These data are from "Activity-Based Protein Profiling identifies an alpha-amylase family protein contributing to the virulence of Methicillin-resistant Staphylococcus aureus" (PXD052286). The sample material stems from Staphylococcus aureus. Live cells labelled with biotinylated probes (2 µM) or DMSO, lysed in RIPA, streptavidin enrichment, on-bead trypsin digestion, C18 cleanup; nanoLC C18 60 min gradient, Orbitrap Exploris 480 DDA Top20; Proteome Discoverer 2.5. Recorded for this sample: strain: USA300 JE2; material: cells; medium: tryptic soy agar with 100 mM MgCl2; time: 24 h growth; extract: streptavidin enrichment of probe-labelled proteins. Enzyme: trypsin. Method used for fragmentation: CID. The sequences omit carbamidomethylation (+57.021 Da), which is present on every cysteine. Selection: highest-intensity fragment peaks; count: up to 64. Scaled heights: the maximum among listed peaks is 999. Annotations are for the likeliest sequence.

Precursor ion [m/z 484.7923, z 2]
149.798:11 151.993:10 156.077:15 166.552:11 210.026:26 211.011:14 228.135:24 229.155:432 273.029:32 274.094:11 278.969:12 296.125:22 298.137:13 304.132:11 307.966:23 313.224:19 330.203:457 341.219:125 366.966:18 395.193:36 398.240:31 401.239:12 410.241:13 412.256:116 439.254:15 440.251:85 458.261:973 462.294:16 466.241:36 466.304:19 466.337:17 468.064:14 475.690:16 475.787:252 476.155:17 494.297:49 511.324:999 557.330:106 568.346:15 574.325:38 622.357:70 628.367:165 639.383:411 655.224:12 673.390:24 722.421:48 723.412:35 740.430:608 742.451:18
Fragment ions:
b5: 511.324
y5: 458.261
b8: 740.430
y3: 330.203
y2: 229.155
b7: 639.383
parent-H2O++: 475.787
y7: 628.367
b3: 341.219
b4: 412.256
y6: 557.330
y5-H2O: 440.251
b7-NH3: 622.357
b5-NH3: 494.297
b8-H2O: 722.421
b2: 228.135
a3: 313.224
b6: 568.346
y4: 401.239
Assignment: NLIAVGATPL
Confidence: confident
Modifications: none | Chemical formula: C44H77N11O13 | Theoretical neutral mass: 967.5702 Da | Explained intensity: 89% | From protein: Phosphoribosylformylglycinamidine synthase subunit PurL (purL, P65900) | Protein positions: 482-491 | Stretches of unproven order: N1-L2, P9-L10